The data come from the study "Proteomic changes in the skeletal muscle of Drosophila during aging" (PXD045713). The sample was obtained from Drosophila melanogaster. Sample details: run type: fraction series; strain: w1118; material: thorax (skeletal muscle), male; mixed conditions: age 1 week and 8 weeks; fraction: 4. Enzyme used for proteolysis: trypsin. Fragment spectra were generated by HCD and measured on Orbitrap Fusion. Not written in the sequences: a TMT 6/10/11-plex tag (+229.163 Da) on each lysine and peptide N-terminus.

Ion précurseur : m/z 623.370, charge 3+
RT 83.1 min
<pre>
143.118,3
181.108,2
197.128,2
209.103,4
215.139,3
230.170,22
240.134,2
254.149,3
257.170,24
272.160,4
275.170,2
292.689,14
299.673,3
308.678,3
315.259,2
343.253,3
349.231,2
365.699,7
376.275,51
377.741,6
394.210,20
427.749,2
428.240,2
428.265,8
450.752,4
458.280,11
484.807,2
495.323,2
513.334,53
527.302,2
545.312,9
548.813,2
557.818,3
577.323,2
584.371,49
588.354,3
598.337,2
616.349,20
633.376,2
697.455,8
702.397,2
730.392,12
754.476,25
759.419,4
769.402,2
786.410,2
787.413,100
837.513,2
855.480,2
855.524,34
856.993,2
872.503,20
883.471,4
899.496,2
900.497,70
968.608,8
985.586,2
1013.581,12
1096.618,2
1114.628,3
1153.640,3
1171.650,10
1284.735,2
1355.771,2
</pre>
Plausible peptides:
  LDSANGLITGIAHK, probability 99%
Modified residues: only the fixed ones | Molecular formula: C77[13C]8H144N20[15N]2O24 | Share of listed intensity explained: 91% | Taxon: Drosophila melanogaster | Order not fixed by the main ion series: none
What each peak is:
b6+ 787.413
b7+ 900.497
y2+ 513.334
y1+ 376.275
y3+ 584.371
y6+ 855.524
y5+ 754.476
y2++ 257.170
cleaved tag 230.170
b4+ 616.349
a7+ 872.503
y3++ 292.689
b5+ 730.392
b8+ 1013.581
b2+ 458.280
b10+ 1171.650
b3+ 545.312
y6++ 428.265
y4+ 697.455
y7+ 968.608
y5++ 377.741
b7-NH3+ 883.471
int AH 209.103
int ITG 272.160
a6+ 759.419
b9+ 1114.628
int ITG-H2O 254.149
b1+ 343.253
a4+ 588.354
b10-H2O+ 1153.640
int IT 215.139
y4++ 349.231
int IT-H2O 197.128
y7++ 484.807
b11+ 1284.735
b6-H2O+ 769.402
y6-H2O+ 837.513
a5+ 702.397
a1+ 315.259
b3-H2O+ 527.302
y2-H2O+ 495.323
int AH-CO 181.108
b12+ 1355.771
a8+ 985.586
b9-H2O+ 1096.618
b4-H2O+ 598.337